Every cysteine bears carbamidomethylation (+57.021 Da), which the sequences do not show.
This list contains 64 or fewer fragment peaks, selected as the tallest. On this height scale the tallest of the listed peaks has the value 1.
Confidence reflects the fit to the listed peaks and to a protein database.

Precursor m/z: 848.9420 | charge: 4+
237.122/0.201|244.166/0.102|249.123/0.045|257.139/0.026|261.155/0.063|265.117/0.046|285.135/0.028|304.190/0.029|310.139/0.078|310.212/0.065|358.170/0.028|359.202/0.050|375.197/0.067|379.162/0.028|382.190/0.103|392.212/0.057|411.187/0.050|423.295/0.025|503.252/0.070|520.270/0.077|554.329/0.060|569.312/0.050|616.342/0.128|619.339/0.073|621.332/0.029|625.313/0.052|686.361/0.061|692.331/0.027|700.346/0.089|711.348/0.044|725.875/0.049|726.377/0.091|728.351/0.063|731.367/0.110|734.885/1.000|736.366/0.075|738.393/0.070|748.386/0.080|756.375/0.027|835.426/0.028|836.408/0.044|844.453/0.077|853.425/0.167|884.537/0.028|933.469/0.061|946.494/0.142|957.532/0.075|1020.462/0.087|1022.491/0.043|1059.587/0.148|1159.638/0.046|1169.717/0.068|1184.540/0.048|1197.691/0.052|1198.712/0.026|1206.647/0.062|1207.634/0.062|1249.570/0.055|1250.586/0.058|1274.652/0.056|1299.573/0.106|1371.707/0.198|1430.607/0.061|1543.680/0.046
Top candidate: RVVQCSDLGLDKVPKDLPPDTTLLDLQNNK selected as M+1 [60%]; alternatively RVVQ[Deamidated]CSDLGLDKVPKDLPPDTTLLDLQNNK [30%]
Deamidation and a 13C precursor both add about 1 Da.
Organism: Homo sapiens
Ions assigned under the best match:
237.122/0.201 unknown|244.166/0.102 unknown|249.123/0.045 unknown|257.139/0.026 unknown|261.155/0.063 y_2|265.117/0.046 unknown|285.135/0.028 unknown|304.190/0.029 unknown|310.139/0.078 PPD internal|310.212/0.065 unknown|358.170/0.028 y_3-NH3|359.202/0.050 unknown|375.197/0.067 y_3|379.162/0.028 unknown|382.190/0.103 unknown|392.212/0.057 unknown|411.187/0.050 PPDT internal|423.295/0.025 unknown|503.252/0.070 y_4|520.270/0.077 unknown|554.329/0.060 unknown|569.312/0.050 unknown|616.342/0.128 y_5|619.339/0.073 unknown|621.332/0.029 unknown|625.313/0.052 b_5-H2O|686.361/0.061 b_12++|692.331/0.027 unknown|700.346/0.089 unknown|711.348/0.044 unknown|725.875/0.049 y_13-H2O++|726.377/0.091 y_13-NH3++|728.351/0.063 unknown|731.367/0.110 y_6|734.885/1.000 y_13++|736.366/0.075 unknown|738.393/0.070 unknown|748.386/0.080 unknown|756.375/0.027 unknown|835.426/0.028 unknown|836.408/0.044 unknown|844.453/0.077 y_7|853.425/0.167 unknown|884.537/0.028 unknown|933.469/0.061 unknown|946.494/0.142 unknown|957.532/0.075 y_8|1020.462/0.087 unknown|1022.491/0.043 unknown|1059.587/0.148 b_19++|1159.638/0.046 y_10|1169.717/0.068 unknown|1184.540/0.048 unknown|1197.691/0.052 unknown|1198.712/0.026 unknown|1206.647/0.062 unknown|1207.634/0.062 unknown|1249.570/0.055 unknown|1250.586/0.058 unknown|1274.652/0.056 y_11|1299.573/0.106 unknown|1371.707/0.198 b_12|1430.607/0.061 unknown|1543.680/0.046 unknown

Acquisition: The biological source of the sample is Homo sapiens. Sample conditions: material: colon mucosa biopsy; clinical group: rheumatoid arthritis, gastrointestinal healthy; method: label-free LC-MS/MS, Q Exactive Plus, positive DDA. The fragments were produced by HCD.